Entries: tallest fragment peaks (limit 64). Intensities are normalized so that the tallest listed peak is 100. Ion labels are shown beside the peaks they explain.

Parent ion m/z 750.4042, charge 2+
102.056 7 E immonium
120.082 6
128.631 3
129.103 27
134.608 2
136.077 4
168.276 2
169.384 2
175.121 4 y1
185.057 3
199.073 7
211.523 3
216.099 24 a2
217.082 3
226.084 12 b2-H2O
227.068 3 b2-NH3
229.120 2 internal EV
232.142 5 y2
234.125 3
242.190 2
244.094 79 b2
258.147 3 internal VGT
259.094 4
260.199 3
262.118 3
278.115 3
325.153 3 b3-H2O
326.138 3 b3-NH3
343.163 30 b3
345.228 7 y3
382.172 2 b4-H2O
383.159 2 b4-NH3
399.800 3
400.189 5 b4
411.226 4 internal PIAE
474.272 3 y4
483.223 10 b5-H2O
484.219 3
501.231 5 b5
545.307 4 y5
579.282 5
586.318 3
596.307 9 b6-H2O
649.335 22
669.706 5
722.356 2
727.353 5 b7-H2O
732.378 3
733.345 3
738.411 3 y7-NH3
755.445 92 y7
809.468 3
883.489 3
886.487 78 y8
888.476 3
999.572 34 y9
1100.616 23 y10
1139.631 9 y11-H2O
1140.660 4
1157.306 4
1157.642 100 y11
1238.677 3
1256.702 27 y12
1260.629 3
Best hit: NEVGTIMPIAEIGR
Confidence: 99%
Formula: C64H110N18O21S; Theoretical neutral mass: 1498.7814 Da; Precursor mass error: +8.3 ppm; Share of listed intensity explained: 80%; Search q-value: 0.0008; Observed mass: 1498.794 Da; Specificity: one end was not made by the enzyme

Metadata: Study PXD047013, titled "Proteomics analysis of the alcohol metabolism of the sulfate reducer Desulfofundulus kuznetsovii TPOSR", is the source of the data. Sample: Desulfofundulus sp. TPOSR. Sample conditions: strain: TPOSR (DSM 110707); genome: GCF_011393055.1; material: cells; treatment: methanol (20 mM) as electron donor; time: mid-exponential phase. Proteins were subjected to digestion with trypsin. Spectra were recorded on Orbitrap Exploris 480 using HCD fragmentation.